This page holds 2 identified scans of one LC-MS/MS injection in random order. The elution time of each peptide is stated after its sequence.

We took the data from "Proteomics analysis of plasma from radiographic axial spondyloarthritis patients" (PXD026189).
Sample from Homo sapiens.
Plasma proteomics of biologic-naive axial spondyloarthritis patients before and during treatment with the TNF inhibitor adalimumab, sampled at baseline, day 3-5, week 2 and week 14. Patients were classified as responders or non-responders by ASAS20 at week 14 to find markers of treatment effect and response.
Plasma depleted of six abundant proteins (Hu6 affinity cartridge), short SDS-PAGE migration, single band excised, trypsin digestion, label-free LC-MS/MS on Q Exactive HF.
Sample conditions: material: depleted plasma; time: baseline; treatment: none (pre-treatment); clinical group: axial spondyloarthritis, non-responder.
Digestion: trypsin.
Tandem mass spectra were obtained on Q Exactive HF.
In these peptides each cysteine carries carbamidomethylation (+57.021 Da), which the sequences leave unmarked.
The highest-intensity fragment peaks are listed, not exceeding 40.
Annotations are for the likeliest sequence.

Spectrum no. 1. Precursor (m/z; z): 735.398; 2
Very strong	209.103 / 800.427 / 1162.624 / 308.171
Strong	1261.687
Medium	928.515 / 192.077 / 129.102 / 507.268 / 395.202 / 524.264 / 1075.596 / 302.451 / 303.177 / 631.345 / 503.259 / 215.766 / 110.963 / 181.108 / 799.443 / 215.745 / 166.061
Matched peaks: 209.103 [b2] | 800.427 [y7] | 1162.624 [y10] | 308.171 [b3] | 1261.687 [y11] | 928.515 [y8] | 395.202 [b4] | 524.264 [b5-18] | 1075.596 [y9] | 303.177 [y2] | 631.345 [y11(2+)] | 503.259 [y4] | 181.108 [a2]
Sequences that fit:
- AHVSFKPTVAQ[Deamidated]QR [probable, 90%]
- AHVSFKPTVAQQ[Deamidated]R [unlikely, 5%]
Positional isomers that this scan does not fully resolve.
RT (min): 20.9

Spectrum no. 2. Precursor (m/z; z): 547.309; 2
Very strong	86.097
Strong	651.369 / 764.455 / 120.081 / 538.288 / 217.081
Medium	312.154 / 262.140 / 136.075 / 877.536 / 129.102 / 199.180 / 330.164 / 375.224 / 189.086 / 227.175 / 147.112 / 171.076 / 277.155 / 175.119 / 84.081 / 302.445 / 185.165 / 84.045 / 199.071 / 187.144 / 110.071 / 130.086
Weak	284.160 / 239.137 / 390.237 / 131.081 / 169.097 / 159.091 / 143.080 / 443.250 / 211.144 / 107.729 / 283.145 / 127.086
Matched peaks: 86.097 [L/I immonium] | 651.369 [y5] | 764.455 [y6] | 538.288 [y4] | 217.081 [b2] | 312.154 [b3-18] | 262.140 [y2] | 136.075 [Y immonium] | 877.536 [y7] | 129.102 [y1-18] | 199.180 [int LI-28] | 330.164 [b3] | 375.224 [y3] | 189.086 [a2] | 227.175 [int LI] | 147.112 [y1] | 277.155 [int IY] | 84.081 [K-17 immonium] | 199.071 [b2-18] | 130.086 [y1-17] | 390.237 [int IIY] | 443.250 [b4]
Sequences that fit:
- N[Deamidated]TLIIYLDK [confident, 98%]
RT (min): 80.6